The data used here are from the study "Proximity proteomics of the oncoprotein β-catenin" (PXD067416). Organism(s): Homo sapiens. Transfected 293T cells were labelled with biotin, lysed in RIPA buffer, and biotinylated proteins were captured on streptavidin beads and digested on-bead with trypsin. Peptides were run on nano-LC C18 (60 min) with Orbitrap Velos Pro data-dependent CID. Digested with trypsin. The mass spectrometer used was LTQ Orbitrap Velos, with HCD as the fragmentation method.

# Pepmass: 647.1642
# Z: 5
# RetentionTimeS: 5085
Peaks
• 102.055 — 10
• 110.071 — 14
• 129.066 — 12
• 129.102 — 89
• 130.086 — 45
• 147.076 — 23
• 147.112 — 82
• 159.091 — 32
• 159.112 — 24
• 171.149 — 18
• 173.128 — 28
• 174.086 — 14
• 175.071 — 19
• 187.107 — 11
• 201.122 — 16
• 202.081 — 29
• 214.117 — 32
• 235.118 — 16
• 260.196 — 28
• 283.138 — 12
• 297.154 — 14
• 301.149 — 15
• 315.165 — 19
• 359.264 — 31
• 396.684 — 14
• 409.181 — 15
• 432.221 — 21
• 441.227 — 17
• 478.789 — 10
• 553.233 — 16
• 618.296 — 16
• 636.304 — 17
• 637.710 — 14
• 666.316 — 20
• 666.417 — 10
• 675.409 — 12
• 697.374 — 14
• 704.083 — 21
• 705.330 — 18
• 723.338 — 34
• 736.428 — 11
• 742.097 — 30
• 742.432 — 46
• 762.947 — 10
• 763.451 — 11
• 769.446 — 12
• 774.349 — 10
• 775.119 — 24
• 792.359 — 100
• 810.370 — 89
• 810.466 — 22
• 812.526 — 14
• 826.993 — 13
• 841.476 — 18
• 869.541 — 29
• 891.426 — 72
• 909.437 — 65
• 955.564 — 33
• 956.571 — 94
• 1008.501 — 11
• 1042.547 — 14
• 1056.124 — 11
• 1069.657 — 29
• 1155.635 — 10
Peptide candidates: {"SSPHGSLGSVVNSLSGLKLDNILSGPKIDVLK": "99%"}
Elemental formula: C142H243N39O46
Theoretical neutral mass: 3230.7874 Da
Precursor error: -0.9 ppm
Bonds covered: 19 of 31
Order not fixed by the main ion series: P3-H4, G5-S6, S13-L14, S15-L17, L19-I22, P26-D29
Fragment matches: y1 = 147.112, y2 = 260.196, y3 = 359.264, y7 = 812.526, y8 = 869.541, y9 = 956.571, y9 2+ = 478.789, y10 = 1069.657, y14 2+ = 762.947, y15 2+ = 826.993, y18 2+ = 955.564, y20 3+ = 704.083, y21 3+ = 742.097, y22 3+ = 775.119, b2 = 175.071, b4 = 409.181, b6 = 553.233, b7 = 666.316, b8 = 723.338, b9 = 810.370, b10 = 909.437, b11 = 1008.501, y1-H2O = 129.102, y1-NH3 = 130.086, b9-H2O = 792.359, b9-H2O 2+ = 396.684, b10-H2O = 891.426, a2 = 147.076, internal-SV-CO = 159.112, internal-SL-CO = 173.128, internal-NS-CO = 174.086, internal-SV = 187.107, internal-SL = 201.122, internal-NS = 202.081, internal-VN = 214.117, internal-PH = 235.118, internal-VNS-H2O = 283.138, internal-NSL-H2O = 297.154, internal-VNS = 301.149, internal-NSL = 315.165, internal-PKIDVL = 666.417, imm. H = 110.071, y21 3+ M+1 = 742.432, y14 2+ M+1 = 763.451